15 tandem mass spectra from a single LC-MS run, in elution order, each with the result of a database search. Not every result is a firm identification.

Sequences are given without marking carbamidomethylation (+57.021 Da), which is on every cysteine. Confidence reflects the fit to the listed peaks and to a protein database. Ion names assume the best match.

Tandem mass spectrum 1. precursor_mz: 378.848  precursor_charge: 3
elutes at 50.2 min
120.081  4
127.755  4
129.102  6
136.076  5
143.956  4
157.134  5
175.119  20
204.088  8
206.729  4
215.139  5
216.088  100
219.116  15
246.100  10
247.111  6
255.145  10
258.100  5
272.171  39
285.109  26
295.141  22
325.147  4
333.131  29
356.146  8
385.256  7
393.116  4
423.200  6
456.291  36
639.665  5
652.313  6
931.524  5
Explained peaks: 175.119 [y1]; 272.171 [y2]; 385.256 [y3]; 456.291 [y4]; 393.116 [b3]; 255.145 [y2-17]; 295.141 [b3-98]; 423.200 [b4-98]
Peptide: S[Phospho]PQQSAALPR
How sure: 98%
PTMs: phosphorylation on S1
Bond coverage: 5 of 9
From protein: Condensin-2 complex subunit H2 (NCAPH2, Q6IBW4)
Position in protein: 284-293
Organism: Homo sapiens

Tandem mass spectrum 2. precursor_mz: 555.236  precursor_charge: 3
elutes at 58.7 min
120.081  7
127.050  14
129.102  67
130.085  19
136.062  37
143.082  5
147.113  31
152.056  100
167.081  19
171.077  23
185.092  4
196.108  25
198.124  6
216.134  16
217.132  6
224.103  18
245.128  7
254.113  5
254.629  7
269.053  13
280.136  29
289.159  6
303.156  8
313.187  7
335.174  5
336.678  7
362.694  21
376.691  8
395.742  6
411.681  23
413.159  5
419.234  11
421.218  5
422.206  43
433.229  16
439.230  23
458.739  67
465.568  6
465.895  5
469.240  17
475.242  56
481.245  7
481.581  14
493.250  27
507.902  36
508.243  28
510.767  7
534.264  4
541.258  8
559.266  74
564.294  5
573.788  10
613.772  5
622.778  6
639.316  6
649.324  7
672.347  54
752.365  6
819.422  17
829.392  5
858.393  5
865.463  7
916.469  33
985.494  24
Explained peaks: 147.113 [y1]; 335.174 [y3]; 422.206 [y4]; 559.266 [y5]; 280.136 [y5(2+)]; 672.347 [y6]; 336.678 [y6(2+)]; 819.422 [y7]; 916.469 [y8]; 458.739 [y8(2+)]; 269.053 [b2]; 129.102 [y1-18]; 130.085 [y1-17]; 541.258 [y5-18]; 985.494 [y9-98]; 493.250 [y9-98(2+)]; 171.077 [b2-98]; 167.081 [internal-PS-18]; 185.092 [internal-PS]; 198.124 [internal-SK-18]; 216.134 [internal-SK]; 217.132 [internal-PF-28]; 245.128 [internal-PF]; 313.187 [internal-PSK]; 413.159 [internal-HSGM]; 120.081 [imm(F)]
Peptide: TS[Phospho]PSKS[Phospho]PFLHSGMK
How sure: 90%
Other candidates: T[Phospho]SPSKS[Phospho]PFLHSGMK (10%)
Positional isomers that this scan does not fully resolve.
PTMs: phosphorylation on S2 and phosphorylation on S6
Bond coverage: 8 of 13
From protein: AT-rich interactive domain-containing protein 1A (ARID1A, O14497)
Position in protein: 1599-1612
Organism: Homo sapiens

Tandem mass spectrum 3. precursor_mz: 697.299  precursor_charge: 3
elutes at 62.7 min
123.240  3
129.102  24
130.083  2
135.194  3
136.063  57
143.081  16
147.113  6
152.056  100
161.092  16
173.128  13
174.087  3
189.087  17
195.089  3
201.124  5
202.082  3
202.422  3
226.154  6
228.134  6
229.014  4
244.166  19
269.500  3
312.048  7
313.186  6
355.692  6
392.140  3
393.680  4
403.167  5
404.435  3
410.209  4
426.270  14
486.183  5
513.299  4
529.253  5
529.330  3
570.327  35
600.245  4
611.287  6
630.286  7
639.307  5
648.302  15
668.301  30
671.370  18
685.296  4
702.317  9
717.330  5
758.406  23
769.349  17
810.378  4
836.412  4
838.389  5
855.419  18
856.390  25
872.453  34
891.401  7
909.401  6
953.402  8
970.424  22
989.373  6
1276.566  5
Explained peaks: 147.113 [y1]; 244.166 [y2]; 611.287 [y5]; 668.301 [y6]; 769.349 [y7]; 856.390 [y8]; 970.424 [y9]; 189.087 [b2]; 129.102 [y1-18]; 226.154 [y2-18]; 313.186 [y3-98]; 426.270 [y4-98]; 513.299 [y5-98]; 570.327 [y6-98]; 671.370 [y7-98]; 758.406 [y8-98]; 872.453 [y9-98]; 953.402 [y9-17]; 810.378 [y16-98(2+)]; 909.401 [b10-98]; 989.373 [b10-18]; 161.092 [a2]; 173.128 [internal-SL-28]; 174.087 [internal-NS-28]; 195.089 [internal-HG]; 201.124 [internal-SL]; 202.082 [internal-NS]; 228.134 [internal-LN]
Peptide: STPSHGS[Phospho]VSSLNSTGSLS[Phospho]PK
How sure: 60%
Other candidates: STPSHGSVS[Phospho]SLNSTGSLS[Phospho]PK (25%); STPS[Phospho]HGSVSSLNSTGSLS[Phospho]PK (10%)
Positional isomers that this scan does not fully resolve.
From protein: Epidermal growth factor receptor substrate 15-like 1 (EPS15L1, Q9UBC2)
Position in protein: 238-257
Organism: Homo sapiens

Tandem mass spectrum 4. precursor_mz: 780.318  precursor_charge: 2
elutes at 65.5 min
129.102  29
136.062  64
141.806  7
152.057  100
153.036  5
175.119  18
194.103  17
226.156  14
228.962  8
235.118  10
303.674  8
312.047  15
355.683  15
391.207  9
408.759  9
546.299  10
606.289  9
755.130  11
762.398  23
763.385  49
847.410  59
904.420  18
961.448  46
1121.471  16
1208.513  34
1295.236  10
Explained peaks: 175.119 [y1]; 847.410 [y8]; 904.420 [y9]; 961.448 [y10]; 1121.471 [y11]; 1208.513 [y12]
Peptide: AS[Phospho]LSCGGPGGQDFAR
How sure: 85%
PTMs: phosphorylation on S2
Bond coverage: 6 of 14
From protein: HMG box-containing protein 1 (HBP1, O60381)
Position in protein: 379-393
Organism: Homo sapiens

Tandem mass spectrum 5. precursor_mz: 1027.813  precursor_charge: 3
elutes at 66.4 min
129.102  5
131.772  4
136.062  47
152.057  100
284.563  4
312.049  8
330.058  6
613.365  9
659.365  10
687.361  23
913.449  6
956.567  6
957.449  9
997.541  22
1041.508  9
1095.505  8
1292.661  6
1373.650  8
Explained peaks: 613.365 [y6]; 1095.505 [y10]; 687.361 [b6]; 913.449 [b8]; 1041.508 [b9]; 1373.650 [b13]; 129.102 [y1-18]; 659.365 [a6]
Peptide: ARPSQFPEQSSSAQQNGSVSDIS[Phospho]PVQAAK
How sure: 50%
Other candidates: ARPSQFPEQSSSAQQNGSVS[Phospho]DISPVQAAK (10%)
Positional isomers that this scan does not fully resolve.

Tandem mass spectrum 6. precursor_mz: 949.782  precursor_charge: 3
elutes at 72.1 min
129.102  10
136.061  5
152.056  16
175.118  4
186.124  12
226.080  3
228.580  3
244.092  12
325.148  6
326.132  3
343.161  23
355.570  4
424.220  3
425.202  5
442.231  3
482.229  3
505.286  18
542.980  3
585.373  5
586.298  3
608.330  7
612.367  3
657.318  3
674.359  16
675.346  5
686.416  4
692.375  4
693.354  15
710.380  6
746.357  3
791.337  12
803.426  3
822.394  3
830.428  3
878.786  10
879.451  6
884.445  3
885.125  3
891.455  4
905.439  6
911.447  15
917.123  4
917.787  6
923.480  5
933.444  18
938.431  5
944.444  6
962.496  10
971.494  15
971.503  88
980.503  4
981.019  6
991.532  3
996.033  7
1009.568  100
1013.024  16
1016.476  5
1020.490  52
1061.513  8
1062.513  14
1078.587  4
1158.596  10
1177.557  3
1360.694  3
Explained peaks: 175.118 [y1]; 585.373 [y5]; 686.416 [y6]; 1009.568 [y9]; 505.286 [y9(2+)]; 657.318 [y11(2+)]; 1020.490 [y19(2+)]; 244.092 [b2]; 343.161 [b3]; 442.231 [b4]; 186.124 [y3-18(2+)]; 1078.587 [y10-98]; 608.330 [y11-98(2+)]; 971.503 [y19-98(2+)]; 226.080 [b2-18]; 325.148 [b3-18]; 326.132 [b3-17]; 424.220 [b4-18]; 425.202 [b4-17]; 482.229 [b5-17]; 710.380 [b7-98]; 791.337 [b7-17]; 991.532 [b10-98]; 675.346 [b14-98(2+)]; 917.123 [precursor-98(3+)]
Peptide: QDVVGKT[Phospho]PPSTTVGSHS[Phospho]PPETPVLTR
How sure: 90%
PTMs: phosphorylation on T7 and phosphorylation on S17
Bond coverage: 9 of 25
From protein: MYND-type zinc finger-containing chromatin reader ZMYND8 (ZMYND8, Q9ULU4)
Position in protein: 740-765
Organism: Homo sapiens

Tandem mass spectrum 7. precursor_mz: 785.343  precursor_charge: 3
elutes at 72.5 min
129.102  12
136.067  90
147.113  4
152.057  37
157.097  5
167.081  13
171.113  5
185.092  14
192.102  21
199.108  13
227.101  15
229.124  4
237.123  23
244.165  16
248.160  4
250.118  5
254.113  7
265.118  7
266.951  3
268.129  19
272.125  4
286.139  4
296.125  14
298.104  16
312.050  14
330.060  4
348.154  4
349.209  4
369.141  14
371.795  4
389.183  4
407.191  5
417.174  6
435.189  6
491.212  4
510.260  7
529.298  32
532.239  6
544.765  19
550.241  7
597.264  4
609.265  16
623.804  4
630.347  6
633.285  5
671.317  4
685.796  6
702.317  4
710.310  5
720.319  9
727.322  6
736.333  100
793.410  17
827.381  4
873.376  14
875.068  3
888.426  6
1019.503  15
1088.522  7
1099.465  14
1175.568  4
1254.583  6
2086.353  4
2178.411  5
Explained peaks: 147.113 [y1]; 244.165 [y2]; 529.298 [y5]; 630.347 [y6]; 793.410 [y7]; 1019.503 [y9]; 510.260 [y9(2+)]; 685.796 [y12(2+)]; 265.118 [b2]; 129.102 [y1-18]; 157.097 [y3-18(2+)]; 1088.522 [y10-98]; 544.765 [y10-98(2+)]; 1175.568 [y11-98]; 532.239 [b5-18]; 237.123 [a2]; 254.113 [internal-SPS-18]; 268.129 [internal-PTS-18]; 272.125 [internal-SPS]; 286.139 [internal-PTS]; 348.154 [internal-PSY]; 435.189 [internal-SPSY]; 491.212 [internal-PEYT]; 633.285 [internal-PTSPSY]
Peptide: YTPTSPSYSPSS[Phospho]PEYTPTSPK
How sure: 95%
PTMs: phosphorylation on S12
Bond coverage: 8 of 20
From protein: DNA-directed RNA polymerase II subunit RPB1 (POLR2A, P24928)
Position in protein: 1839-1859
Organism: Homo sapiens

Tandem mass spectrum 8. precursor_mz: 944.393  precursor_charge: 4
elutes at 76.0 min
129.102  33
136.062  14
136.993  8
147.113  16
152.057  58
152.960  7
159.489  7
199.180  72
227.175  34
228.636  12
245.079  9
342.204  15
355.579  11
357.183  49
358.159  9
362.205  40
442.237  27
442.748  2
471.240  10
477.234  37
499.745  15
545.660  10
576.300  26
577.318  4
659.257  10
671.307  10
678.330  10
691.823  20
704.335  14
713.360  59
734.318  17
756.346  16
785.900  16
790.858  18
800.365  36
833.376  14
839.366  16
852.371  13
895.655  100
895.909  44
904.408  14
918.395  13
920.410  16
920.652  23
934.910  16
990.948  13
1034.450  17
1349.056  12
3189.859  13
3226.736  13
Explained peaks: 147.113 [y1]; 362.205 [y3]; 477.234 [y4]; 576.300 [y5]; 713.360 [y6]; 357.183 [y6(2+)]; 442.237 [y8(2+)]; 499.745 [y9(2+)]; 227.175 [b2]; 342.204 [b3]; 471.240 [b4]; 691.823 [b12(2+)]; 756.346 [b13(2+)]; 129.102 [y1-18]; 790.858 [b14-98(2+)]; 199.180 [a2]; 245.079 [internal-DE]; 358.159 [internal-LDE]
Peptide: ILDELDKDDSTHES[Phospho]LSQES[Phospho]ESEEDGIHVDSQK
How sure: 25%
Other candidates: ILDELDKDDSTHES[Phospho]LSQESES[Phospho]EEDGIHVDSQK (25%); ILDELDKDDSTHES[Phospho]LS[Phospho]QESESEEDGIHVDSQK (15%); ILDELDKDDSTHESLS[Phospho]QES[Phospho]ESEEDGIHVDSQK (5%)
Positional isomers that this scan does not fully resolve.

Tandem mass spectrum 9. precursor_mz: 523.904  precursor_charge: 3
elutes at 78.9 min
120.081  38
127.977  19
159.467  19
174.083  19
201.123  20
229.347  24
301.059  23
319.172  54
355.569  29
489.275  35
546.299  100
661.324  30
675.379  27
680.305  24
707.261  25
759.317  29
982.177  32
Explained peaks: 319.172 [y3]; 489.275 [y5]; 546.299 [y6]; 661.324 [y7]; 201.123 [internal-IS]; 120.081 [imm(F)]
Peptide: FST[Phospho]PPGELDGGISGR
How sure: 60%
Other candidates: FS[Phospho]TPPGELDGGISGR (30%)
Positional isomers that this scan does not fully resolve.
From protein: BCL11 transcription factor A (BCL11A, Q9H165)
Position in protein: 699-713
Organism: Homo sapiens

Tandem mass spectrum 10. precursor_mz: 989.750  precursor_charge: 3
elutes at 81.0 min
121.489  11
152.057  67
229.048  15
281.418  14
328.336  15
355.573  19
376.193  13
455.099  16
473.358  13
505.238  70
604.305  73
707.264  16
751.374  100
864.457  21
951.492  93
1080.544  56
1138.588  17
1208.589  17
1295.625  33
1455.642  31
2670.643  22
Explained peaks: 376.193 [y3]; 505.238 [y4]; 604.305 [y5]; 751.374 [y6]; 864.457 [y7]; 951.492 [y8]; 1208.589 [y10]; 1295.625 [y11]; 1455.642 [y12]; 707.264 [b12(2+)]
Peptide: DNSS[Phospho]IDKEDNQSVCSQESLFVENSR
How sure: 45%
Other candidates: DNS[Phospho]SIDKEDNQSVCSQESLFVENSR (40%); DNSSIDKEDNQS[Phospho]VCSQESLFVENSR (5%)
Positional isomers that this scan does not fully resolve.
From protein: Isoform 3 of cAMP-regulated phosphoprotein 21 (ARPP21, Q9UBL0-3)
Position in protein: 255-279
Organism: Homo sapiens

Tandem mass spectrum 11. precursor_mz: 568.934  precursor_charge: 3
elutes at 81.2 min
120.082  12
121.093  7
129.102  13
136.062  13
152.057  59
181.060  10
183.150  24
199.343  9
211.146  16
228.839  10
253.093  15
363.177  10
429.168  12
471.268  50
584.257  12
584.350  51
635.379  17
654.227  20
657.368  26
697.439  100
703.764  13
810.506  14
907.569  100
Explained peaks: 471.268 [y4]; 584.350 [y5]; 697.439 [y6]; 810.506 [y7]; 907.569 [y8]; 635.379 [y11(2+)]; 183.150 [internal-PL-28]; 211.146 [internal-PL]; 363.177 [internal-PQH]
Peptide: S[Phospho]ST[Phospho]PQHPLLLAQPR
How sure: 40%
Other candidates: SS[Phospho]T[Phospho]PQHPLLLAQPR (35%); S[Phospho]S[Phospho]TPQHPLLLAQPR (15%)
Positional isomers that this scan does not fully resolve.
From protein: Histone-lysine N-methyltransferase, H3 lysine-79 specific (DOT1L, Q8TEK3)
Position in protein: 982-995
Organism: Homo sapiens

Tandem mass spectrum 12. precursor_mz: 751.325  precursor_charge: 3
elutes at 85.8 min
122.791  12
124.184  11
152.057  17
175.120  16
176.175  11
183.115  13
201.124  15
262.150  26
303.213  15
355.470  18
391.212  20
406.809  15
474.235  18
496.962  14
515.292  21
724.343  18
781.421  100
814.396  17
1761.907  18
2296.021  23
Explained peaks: 175.120 [y1]; 262.150 [y2]; 474.235 [y4]; 781.421 [y7]; 391.212 [y7(2+)]
Peptide: S[Phospho]PT[Phospho]PPSSAGLGSNSAPPIPDSR
How sure: 10%
Other candidates: S[Phospho]PTPPSSAGLGSNS[Phospho]APPIPDSR (5%); S[Phospho]PTPPSSAGLGS[Phospho]NSAPPIPDSR (5%); S[Phospho]PTPPSS[Phospho]AGLGSNSAPPIPDSR (5%)
Positional isomers that this scan does not fully resolve.

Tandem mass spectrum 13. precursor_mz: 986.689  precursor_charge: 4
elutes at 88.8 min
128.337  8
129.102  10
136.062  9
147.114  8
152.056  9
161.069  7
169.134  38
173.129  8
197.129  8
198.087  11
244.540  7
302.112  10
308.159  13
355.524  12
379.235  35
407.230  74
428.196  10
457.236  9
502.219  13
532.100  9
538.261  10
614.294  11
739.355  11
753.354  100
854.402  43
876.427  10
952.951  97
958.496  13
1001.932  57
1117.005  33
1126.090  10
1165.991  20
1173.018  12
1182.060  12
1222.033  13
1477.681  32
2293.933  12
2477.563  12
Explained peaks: 147.114 [y1]; 753.354 [y6]; 854.402 [y7]; 1477.681 [y13]; 739.355 [y13(2+)]; 1001.932 [y18(2+)]; 308.159 [b3]; 407.230 [b4]; 538.261 [b5]; 129.102 [y1-18]; 952.951 [y18-98(2+)]; 1222.033 [y23-17(2+)]; 379.235 [a4]; 169.134 [internal-VP-28]; 197.129 [internal-VP]; 614.294 [internal-PVMQGT]
Peptide: [Gln->pyro-Glu]-QVPVMQGTGM[Oxidation]QGASIQGGSQPGGFS[Phospho]PGQNQVTPQDHEK
How sure: 55%

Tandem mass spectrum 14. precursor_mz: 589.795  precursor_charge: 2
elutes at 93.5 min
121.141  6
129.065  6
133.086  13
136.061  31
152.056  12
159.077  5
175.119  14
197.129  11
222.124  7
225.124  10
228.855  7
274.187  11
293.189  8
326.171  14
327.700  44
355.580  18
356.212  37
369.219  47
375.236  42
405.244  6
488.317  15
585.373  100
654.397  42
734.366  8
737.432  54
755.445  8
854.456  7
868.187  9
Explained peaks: 175.119 [y1]; 274.187 [y2]; 375.236 [y3]; 488.317 [y4]; 585.373 [y5]; 293.189 [y5(2+)]; 225.124 [b2]; 326.171 [b3]; 654.397 [y6-98]; 734.366 [y6-18]; 327.700 [y6-98(2+)]; 755.445 [y7-98]; 197.129 [a2]
Peptide: [Gln->pyro-Glu]-QITTS[Phospho]PITVR
How sure: 99%
PTMs: cyclisation to pyroglutamate on the N-terminus and phosphorylation on S5
Bond coverage: 7 of 9
From protein: Serine/threonine-protein kinase LATS1 (LATS1, O95835)
Position in protein: 609-618
Organism: Homo sapiens

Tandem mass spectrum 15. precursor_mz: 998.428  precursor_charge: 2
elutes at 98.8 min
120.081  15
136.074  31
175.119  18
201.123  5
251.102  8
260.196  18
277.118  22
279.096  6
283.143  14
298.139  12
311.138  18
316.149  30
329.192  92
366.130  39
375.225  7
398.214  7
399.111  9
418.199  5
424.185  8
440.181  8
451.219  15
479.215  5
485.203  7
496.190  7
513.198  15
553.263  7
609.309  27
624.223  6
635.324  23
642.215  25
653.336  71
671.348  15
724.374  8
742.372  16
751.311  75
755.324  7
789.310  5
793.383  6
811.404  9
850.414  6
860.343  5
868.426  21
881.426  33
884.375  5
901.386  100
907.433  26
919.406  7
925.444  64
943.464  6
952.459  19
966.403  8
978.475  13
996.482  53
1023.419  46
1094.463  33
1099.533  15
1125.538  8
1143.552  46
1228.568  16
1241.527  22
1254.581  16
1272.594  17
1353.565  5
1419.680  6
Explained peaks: 175.119 [y1]; 329.192 [y3]; 496.190 [y4]; 751.311 [y7]; 966.403 [y10]; 1023.419 [y11]; 1094.463 [y12]; 1241.527 [y13]; 201.123 [b2]; 316.149 [b3]; 479.215 [b4]; 755.324 [b6]; 398.214 [y4-98]; 653.336 [y7-98]; 724.374 [y8-98]; 811.404 [y9-98]; 868.426 [y10-98]; 925.444 [y11-98]; 996.482 [y12-98]; 1143.552 [y13-98]; 1272.594 [y14-98]; 298.139 [b3-18]; 884.375 [b7-18]; 451.219 [a4]; 251.102 [internal-DY-28]; 277.118 [internal-FE]; 279.096 [internal-DY]; 283.143 [internal-YF-28]; 311.138 [internal-YF]; 366.130 [internal-SDY]; 424.185 [internal-FEF]; 440.181 [internal-YFE]; 513.198 [internal-SDYF]; 120.081 [imm(F)]; 136.074 [imm(Y)]
Peptide: ISDYFEFAGGSAPGTS[Phospho]PGR
How sure: 99%
PTMs: phosphorylation on S16
Bond coverage: 11 of 18
From protein: Serine/threonine-protein kinase tousled-like 2 (TLK2, Q86UE8)
Position in protein: 84-102
Organism: Homo sapiens

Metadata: This sample is of Homo sapiens origin. The study asks how bone marrow adipocytes change the signalling of acute lymphoblastic leukaemia cells. Nalm-6 cells were co-cultured with 3T3-L1 adipocytes or pre-adipocytes for 24 or 72 h, then profiled by label-free phosphoproteomics. There were two biological replicates per condition, each injected twice. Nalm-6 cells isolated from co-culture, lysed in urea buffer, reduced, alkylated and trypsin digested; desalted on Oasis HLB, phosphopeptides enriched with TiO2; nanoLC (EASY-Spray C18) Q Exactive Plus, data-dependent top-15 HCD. The sample: strain: Nalm-6; material: leukaemia cells isolated from co-culture; health: acute lymphoblastic leukaemia; medium: RPMI 1640 with 10% FBS; extract: phosphopeptides (TiO2 enrichment). Digestion enzyme: trypsin.